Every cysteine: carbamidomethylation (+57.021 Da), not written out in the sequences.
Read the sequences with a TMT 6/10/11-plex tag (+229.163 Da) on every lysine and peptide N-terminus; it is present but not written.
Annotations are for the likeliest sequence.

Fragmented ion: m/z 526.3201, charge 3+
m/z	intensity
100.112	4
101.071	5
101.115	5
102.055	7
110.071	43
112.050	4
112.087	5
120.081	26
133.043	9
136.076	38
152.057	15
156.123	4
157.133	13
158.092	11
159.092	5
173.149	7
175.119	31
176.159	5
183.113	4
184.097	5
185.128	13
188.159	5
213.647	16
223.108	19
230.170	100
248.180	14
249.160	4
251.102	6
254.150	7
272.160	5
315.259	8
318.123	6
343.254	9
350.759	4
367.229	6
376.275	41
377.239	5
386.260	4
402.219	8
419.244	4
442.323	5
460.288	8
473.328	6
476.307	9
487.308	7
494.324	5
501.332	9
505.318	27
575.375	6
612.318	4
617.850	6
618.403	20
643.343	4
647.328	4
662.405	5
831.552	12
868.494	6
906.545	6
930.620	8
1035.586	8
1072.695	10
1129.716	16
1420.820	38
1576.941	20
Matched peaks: 112.087 [Imm-R-NH3] | 133.043 [Imm-C(cam)] | 158.092 [y1-NH3+] | 175.119 [y1+] | 230.170 [tag ion] | 315.259 [a1+] | 318.123 [y2-NH3+] | 343.254 [b1+] | 350.759 [b2++] | 501.332 [b5++] | 617.850 [y9++] | 647.328 [y6+] | 831.552 [b3+] | 930.620 [b4+] | 1072.695 [b6+] | 1129.716 [b7+] | 1576.941 [precursor+]
Putative peptide: IKMVAAGICR
Probability correct: 99%
Other possibilities: nothing close
Modifications: only the fixed ones | Elemental formula: C63[13C]8H127N17[15N]2O16S2 | Calculated monoisotopic mass: 1575.9359 Da | Mass error: +1.6 ppm | Explained intensity: 35% | Order not shown by the fragments: I8-C9

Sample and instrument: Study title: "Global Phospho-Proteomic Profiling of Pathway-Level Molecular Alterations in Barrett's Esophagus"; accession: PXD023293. Organism(s): Homo sapiens. Sample details: material: esophageal biopsy; multiplexed: Barrett's esophagus, paired adjacent normal and non-Barrett's control biopsies. Protease used: trypsin. Instrument = Q Exactive HF-X. Note that fragments of known charge are reported as if singly charged.